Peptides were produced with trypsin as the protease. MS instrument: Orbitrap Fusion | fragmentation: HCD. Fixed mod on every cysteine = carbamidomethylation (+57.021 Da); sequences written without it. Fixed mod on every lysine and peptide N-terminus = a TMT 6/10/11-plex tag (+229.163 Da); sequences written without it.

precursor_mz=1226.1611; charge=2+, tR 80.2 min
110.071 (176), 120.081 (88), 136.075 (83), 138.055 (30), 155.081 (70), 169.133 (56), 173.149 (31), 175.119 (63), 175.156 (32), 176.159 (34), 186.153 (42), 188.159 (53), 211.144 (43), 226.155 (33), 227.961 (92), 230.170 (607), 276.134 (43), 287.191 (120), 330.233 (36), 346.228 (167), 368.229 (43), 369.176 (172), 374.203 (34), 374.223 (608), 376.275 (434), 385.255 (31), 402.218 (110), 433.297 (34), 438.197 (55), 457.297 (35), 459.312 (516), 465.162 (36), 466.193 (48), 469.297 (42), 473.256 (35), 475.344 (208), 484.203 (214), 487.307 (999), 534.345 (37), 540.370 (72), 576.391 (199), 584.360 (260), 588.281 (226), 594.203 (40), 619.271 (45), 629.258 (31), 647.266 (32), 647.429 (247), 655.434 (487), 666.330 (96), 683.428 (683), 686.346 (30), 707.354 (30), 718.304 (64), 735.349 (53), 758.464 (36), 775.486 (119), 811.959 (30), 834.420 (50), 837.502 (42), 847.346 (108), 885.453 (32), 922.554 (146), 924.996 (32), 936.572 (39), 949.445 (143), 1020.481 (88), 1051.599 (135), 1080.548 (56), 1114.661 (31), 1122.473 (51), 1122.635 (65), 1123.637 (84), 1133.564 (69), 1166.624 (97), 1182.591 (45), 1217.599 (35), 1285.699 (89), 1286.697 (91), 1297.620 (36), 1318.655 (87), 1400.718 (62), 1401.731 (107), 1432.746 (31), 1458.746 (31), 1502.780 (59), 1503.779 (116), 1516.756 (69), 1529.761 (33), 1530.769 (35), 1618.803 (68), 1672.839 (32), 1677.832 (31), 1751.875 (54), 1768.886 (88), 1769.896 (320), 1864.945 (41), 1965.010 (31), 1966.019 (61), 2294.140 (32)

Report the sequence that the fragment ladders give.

The precursor ion at m/z 1226.1611 carries charge 2+, so its neutral mass is 2450.308 Da.

y series read C-terminus first; origin at water plus a proton (19.018):
y1 376.275: +357.257 = K(+229.16)
y2 475.344: +99.069 = V
y3 576.391: +101.047 = T
y4 647.429: +71.038 = A
y5 775.486: +128.057 = Q
y6 922.554: +147.068 = F
y8 1122.635: +200.081 = perhaps A + E (order unknown)
y9 1285.699: +163.064 = Y
y(n) 1768.886: +483.187 = an unread stretch
y(n) 1965.010: +196.124 = perhaps P + V (order unknown)
MH+ - last y ion: 486.30 = perhaps R + T, after taking off the terminal +229.16 (order unknown)

b series from the N-terminal end, starting value H+ (1.007):
b1 287.191: +286.184 = G with the terminal +229.16
b2 374.223: +87.032 = S
b3 487.307: +113.084 = L/I
b4 584.360: +97.053 = P
b5 683.428: +99.068 = V
b7 837.502: +154.074 = perhaps G + P (order unknown)
b8 936.572: +99.070 = V
b9 1051.599: +115.027 = D
b10 1166.624: +115.025 = D
b12 1400.718: +234.094 = perhaps A + Y, or F + S, or H + P (order unknown)
b13 1529.761: +129.043 = E

Joining the ladders at b 1400.718 and y 1122.635: 71.03 = A

Result: GSLPV[154.074 Da]VDDYAEFQATVK, incomplete where a mass is shown. Any L could be I.

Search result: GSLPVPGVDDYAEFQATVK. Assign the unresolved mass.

154.074: PG, 154.074 by calculation
Total: 2450.310 Da calculated, 2450.308 Da from the precursor.

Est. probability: 99%
Fragment assignments: {"y1": 376.275, "y2": 475.344, "y3": 576.391, "y4": 647.429, "y5": 775.486, "y6": 922.554, "y8": 1122.635, "y9": 1285.699, "y14": 1768.886, "y16": 1965.010, "b1": 287.191, "b2": 374.223, "b3": 487.307, "b4": 584.360, "b5": 683.428, "b7": 837.502, "b8": 936.572, "b9": 1051.599, "b10": 1166.624, "b12": 1400.718, "b13": 1529.761, "y5-NH3": 758.464, "y14-NH3": 1751.875, "b3-H2O": 469.297, "a2": 346.228, "a3": 459.312, "a5": 655.434, "int(PG)": 155.081, "int(LP)": 211.144, "int(FQ)": 276.134, "int(PGVD)": 369.176, "int(DDYA)": 465.162, "int(PGVDD)": 484.203, "int(PGVDDY)": 647.266, "imm. F": 120.081, "imm. Y": 136.075, "cleaved tag": 230.170, "y8 isotope": 1123.637, "y9 isotope": 1286.697, "b13 isotope": 1530.769, "y16 isotope": 1966.019}